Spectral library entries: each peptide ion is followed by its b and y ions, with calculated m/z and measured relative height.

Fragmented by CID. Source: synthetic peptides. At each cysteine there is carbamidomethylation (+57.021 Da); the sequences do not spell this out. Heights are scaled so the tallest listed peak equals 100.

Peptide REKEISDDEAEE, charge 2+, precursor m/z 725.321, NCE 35
mz:277.103 int:4 "y2", mz:286.151 int:5 "b2", mz:348.140 int:7 "y3", mz:372.206 int:3 "b6(2+)", mz:414.246 int:9 "b3"
mz:429.719 int:7 "b7(2+)", mz:477.183 int:7 "y4", mz:487.233 int:12 "b8(2+)", mz:543.289 int:24 "b4", mz:551.754 int:6 "b9(2+)"
mz:587.273 int:25 "b10(2+)", mz:592.210 int:9 "y5", mz:647.270 int:14 "y11(2+)", mz:651.794 int:100 "b11(2+)", mz:656.373 int:33 "b5"
mz:707.237 int:51 "y6", mz:743.405 int:14 "b6", mz:794.269 int:5 "y7", mz:858.432 int:42 "b7", mz:907.353 int:7 "y8"
mz:973.458 int:47 "b8", mz:1036.395 int:3 "y9", mz:1102.501 int:28 "b9", mz:1164.490 int:4 "y10", mz:1173.538 int:30 "b10"
mz:1302.581 int:5 "b11"

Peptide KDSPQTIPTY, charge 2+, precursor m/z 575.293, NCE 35
mz:182.081 int:1 "y1", mz:283.129 int:3 "y2", mz:380.182 int:91 "y3", mz:484.756 int:1 "b9(2+)", mz:493.266 int:5 "y4"
mz:556.273 int:4 "b5", mz:594.313 int:1 "y5", mz:657.320 int:5 "b6", mz:770.404 int:100 "b7", mz:819.425 int:1 "y7"
mz:968.505 int:4 "b9"

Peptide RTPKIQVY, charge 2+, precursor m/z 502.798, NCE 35
mz:182.081 int:17 "y1", mz:242.156 int:20 "b4(2+)", mz:258.156 int:23 "b2", mz:281.150 int:20 "y2", mz:298.698 int:3 "b5(2+)"
mz:325.697 int:3 "y5(2+)", mz:355.209 int:3 "b3", mz:362.727 int:13 "b6(2+)", mz:374.224 int:1 "y6(2+)", mz:409.208 int:6 "y3"
mz:412.261 int:100 "b7(2+)", mz:483.304 int:28 "b4", mz:522.292 int:1 "y4", mz:596.388 int:39 "b5", mz:650.387 int:3 "y5"
mz:724.446 int:46 "b6", mz:747.440 int:8 "y6", mz:823.515 int:3 "b7", mz:848.488 int:4 "y7"

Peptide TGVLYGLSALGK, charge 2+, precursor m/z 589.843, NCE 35
mz:204.134 int:8 "y2", mz:258.145 int:34 "b3", mz:317.218 int:5 "y3", mz:371.229 int:21 "b4", mz:388.255 int:14 "y4"
mz:461.274 int:5 "y9(2+)", mz:475.287 int:25 "y5", mz:510.808 int:8 "y10(2+)", mz:534.292 int:37 "b5", mz:645.393 int:98 "y7"
mz:704.398 int:11 "b7", mz:791.430 int:5 "b8", mz:808.456 int:100 "y8", mz:862.467 int:3 "b9", mz:921.540 int:62 "y9"
mz:975.551 int:12 "b10", mz:1020.609 int:5 "y10", mz:1032.572 int:2 "b11"

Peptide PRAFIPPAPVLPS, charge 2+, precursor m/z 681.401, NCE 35
mz:203.103 int:13 "y2", mz:316.187 int:4 "y3", mz:341.705 int:2 "b6(2+)", mz:425.750 int:2 "b8(2+)", mz:472.267 int:3 "b4"
mz:474.277 int:10 "b9(2+)", mz:512.308 int:12 "y5", mz:523.811 int:24 "b10(2+)", mz:580.353 int:100 "b11(2+)", mz:583.345 int:3 "y6"
mz:585.351 int:47 "b5", mz:628.879 int:53 "b12(2+)", mz:632.874 int:5 "y12(2+)", mz:777.451 int:47 "y8", mz:779.456 int:3 "b7"
mz:850.493 int:27 "b8", mz:890.535 int:3 "y9", mz:947.546 int:3 "b9", mz:1046.615 int:11 "b10", mz:1108.640 int:1 "y11"
mz:1159.699 int:57 "b11"

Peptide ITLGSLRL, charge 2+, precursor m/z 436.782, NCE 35
mz:132.102 int:3 "y1", mz:215.139 int:40 "b2", mz:288.203 int:2 "y2", mz:328.223 int:2 "b3", mz:329.716 int:11 "y6(2+)"
mz:371.235 int:18 "b7(2+)", mz:380.240 int:8 "y7(2+)", mz:385.245 int:5 "b4", mz:401.287 int:7 "y3", mz:472.277 int:2 "b5"
mz:488.319 int:9 "y4", mz:545.341 int:44 "y5", mz:658.425 int:100 "y6", mz:741.462 int:8 "b7", mz:759.472 int:11 "y7"

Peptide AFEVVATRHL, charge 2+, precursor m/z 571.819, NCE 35
mz:219.113 int:22 "b2", mz:269.161 int:15 "y2", mz:299.177 int:3 "y5(2+)", mz:348.155 int:32 "b3", mz:348.711 int:9 "y6(2+)"
mz:398.245 int:17 "y7(2+)", mz:425.262 int:17 "y3", mz:437.743 int:7 "b8(2+)", mz:447.224 int:35 "b4", mz:462.767 int:23 "y8(2+)"
mz:506.272 int:50 "b9(2+)", mz:526.310 int:44 "y4", mz:536.301 int:15 "y9(2+)", mz:546.292 int:41 "b5", mz:597.347 int:86 "y5"
mz:617.329 int:7 "b6", mz:696.415 int:100 "y6", mz:718.377 int:3 "b7", mz:795.484 int:32 "y7", mz:874.478 int:43 "b8"
mz:924.526 int:16 "y8", mz:1011.537 int:5 "b9"

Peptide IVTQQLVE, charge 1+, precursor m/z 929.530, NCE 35
mz:442.266 int:2 "b4", mz:488.271 int:4 "y4", mz:570.325 int:23 "b5", mz:616.330 int:3 "y5", mz:683.409 int:50 "b6"
mz:717.378 int:7 "y6", mz:782.477 int:100 "b7"

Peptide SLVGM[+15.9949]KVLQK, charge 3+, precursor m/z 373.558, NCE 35
mz:147.113 int:2 "y1", mz:201.123 int:17 "b2", mz:300.192 int:2 "b3", mz:366.210 int:2 "b7(2+)", mz:388.255 int:1 "y3"
mz:410.241 int:17 "y7(2+)", mz:459.776 int:100 "y8(2+)", mz:486.781 int:1 "b9(2+)", mz:487.324 int:1 "y4", mz:516.318 int:2 "y9(2+)"

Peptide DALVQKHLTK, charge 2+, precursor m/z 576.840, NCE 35
mz:187.071 int:18 "b2", mz:248.160 int:25 "y2", mz:300.155 int:75 "b3", mz:361.245 int:23 "y3", mz:396.722 int:2 "b7(2+)"
mz:399.224 int:32 "b4", mz:427.266 int:32 "y7(2+)", mz:453.264 int:7 "b8(2+)", mz:483.808 int:57 "y8(2+)", mz:498.303 int:98 "y4"
mz:503.788 int:30 "b9(2+)", mz:519.327 int:95 "y9(2+)", mz:527.282 int:11 "b5", mz:626.398 int:45 "y5", mz:655.377 int:9 "b6"
mz:754.457 int:100 "y6", mz:853.525 int:70 "y7", mz:905.520 int:52 "b8", mz:966.609 int:7 "y8", mz:1006.568 int:27 "b9"

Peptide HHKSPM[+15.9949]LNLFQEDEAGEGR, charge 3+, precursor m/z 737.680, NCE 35
mz:232.140 int:17 "y2", mz:245.124 int:5 "y5(2+)", mz:275.125 int:29 "b2", mz:309.646 int:2 "y6(2+)", mz:361.183 int:5 "y3"
mz:367.159 int:3 "y7(2+)", mz:403.220 int:11 "b3", mz:418.204 int:30 "y4", mz:424.216 int:9 "b7(2+)", mz:431.680 int:6 "y8(2+)"
mz:481.237 int:6 "b8(2+)", mz:489.242 int:45 "y5", mz:490.252 int:12 "b4", mz:495.710 int:14 "y9(2+)", mz:537.779 int:33 "b9(2+)"
mz:569.244 int:15 "y10(2+)", mz:587.305 int:15 "b5", mz:611.313 int:55 "b10(2+)", mz:618.284 int:47 "y6", mz:625.786 int:15 "y11(2+)"
mz:675.343 int:55 "b11(2+)", mz:682.807 int:15 "y12(2+)", mz:733.311 int:12 "y7", mz:797.378 int:32 "b13(2+)", mz:812.867 int:5 "y14(2+)"
mz:847.424 int:14 "b7", mz:861.394 int:12 "y15(2+)", mz:862.354 int:100 "y8", mz:904.910 int:11 "y16(2+)", mz:925.928 int:6 "b16(2+)"
mz:961.467 int:12 "b8", mz:968.957 int:55 "y17(2+)", mz:990.412 int:97 "y9", mz:1018.960 int:5 "b18(2+)", mz:1037.487 int:36 "y18(2+)"
mz:1074.551 int:9 "b9", mz:1137.481 int:52 "y10", mz:1221.620 int:5 "b10", mz:1250.565 int:14 "y11", mz:1364.608 int:8 "y12"
mz:1478.721 int:3 "b12"

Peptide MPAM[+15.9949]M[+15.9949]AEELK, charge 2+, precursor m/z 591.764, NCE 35
mz:229.101 int:2 "b2", mz:260.197 int:20 "y2", mz:300.138 int:7 "b3", mz:389.239 int:8 "y3", mz:442.199 int:2 "y7(2+)"
mz:447.173 int:4 "b4", mz:477.717 int:16 "y8(2+)", mz:518.282 int:6 "y4", mz:526.244 int:100 "y9(2+)", mz:665.246 int:2 "b6"
mz:736.355 int:10 "y6", mz:794.288 int:8 "b7", mz:883.390 int:9 "y7", mz:923.331 int:27 "b8", mz:954.427 int:19 "y8"
mz:1036.415 int:10 "b9", mz:1051.480 int:13 "y9"